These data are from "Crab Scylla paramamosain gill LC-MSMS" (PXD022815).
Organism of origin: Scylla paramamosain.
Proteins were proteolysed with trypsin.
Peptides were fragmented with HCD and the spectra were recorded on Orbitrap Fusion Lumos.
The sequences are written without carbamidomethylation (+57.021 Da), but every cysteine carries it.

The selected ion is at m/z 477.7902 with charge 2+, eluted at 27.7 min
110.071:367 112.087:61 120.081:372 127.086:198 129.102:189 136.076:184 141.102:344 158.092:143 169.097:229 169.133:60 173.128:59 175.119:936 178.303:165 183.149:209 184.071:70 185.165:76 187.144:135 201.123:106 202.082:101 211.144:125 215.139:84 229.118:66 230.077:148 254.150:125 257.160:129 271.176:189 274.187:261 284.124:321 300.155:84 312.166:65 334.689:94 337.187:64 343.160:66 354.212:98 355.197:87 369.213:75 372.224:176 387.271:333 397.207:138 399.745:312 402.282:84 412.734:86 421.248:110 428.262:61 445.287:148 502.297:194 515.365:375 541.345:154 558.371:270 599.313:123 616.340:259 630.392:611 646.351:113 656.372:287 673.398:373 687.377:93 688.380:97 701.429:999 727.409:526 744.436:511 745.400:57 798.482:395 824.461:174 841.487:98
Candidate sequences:
- LPADLVK(carb)R (prob. 85%)
Modified residues: carbamylation on K7; Backbone bonds with an ion: 6 of 7; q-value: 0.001; Source protein: Phosphate/phosphite/phosphonate ABC transporter substrate-binding protein (O3P69_000063, A0AAW0UVZ1); Residues: 258-265; Species: Scylla paramamosain; Precursor neutral mass: 953.566 Da; Residues the ladder does not order: V6-K7
Peaks accounted for:
110.071 367 unassigned
112.087 61 immonium R-NH3
120.081 372 unassigned
127.086 198 unassigned
129.102 189 unassigned
136.076 184 unassigned
141.102 344 unassigned
158.092 143 y1-NH3
169.097 229 unassigned
169.133 60 unassigned
173.128 59 unassigned
175.119 936 y1
178.303 165 unassigned
183.149 209 a2
184.071 70 unassigned
185.165 76 unassigned
187.144 135 unassigned
201.123 106 unassigned
202.082 101 unassigned
211.144 125 b2
215.139 84 unassigned
229.118 66 unassigned
230.077 148 unassigned
254.150 125 unassigned
257.160 129 unassigned
271.176 189 y4-NH3++
274.187 261 unassigned
284.124 321 PAD internal
300.155 84 ADL internal
312.166 65 unassigned
334.689 94 unassigned
337.187 64 unassigned
343.160 66 unassigned
354.212 98 unassigned
355.197 87 unassigned
369.213 75 a4
372.224 176 unassigned
387.271 333 unassigned
397.207 138 b4
399.745 312 unassigned
402.282 84 unassigned
412.734 86 y7-NH3++
421.248 110 y7++
428.262 61 y3-NH3
445.287 148 y3
502.297 194 unassigned
515.365 375 unassigned
541.345 154 y4-NH3
558.371 270 y4
599.313 123 unassigned
616.340 259 unassigned
630.392 611 unassigned
646.351 113 unassigned
656.372 287 y5-NH3
673.398 373 y5
687.377 93 unassigned
688.380 97 unassigned
701.429 999 unassigned
727.409 526 y6-NH3
744.436 511 y6
745.400 57 unassigned
798.482 395 unassigned
824.461 174 y7-NH3
841.487 98 y7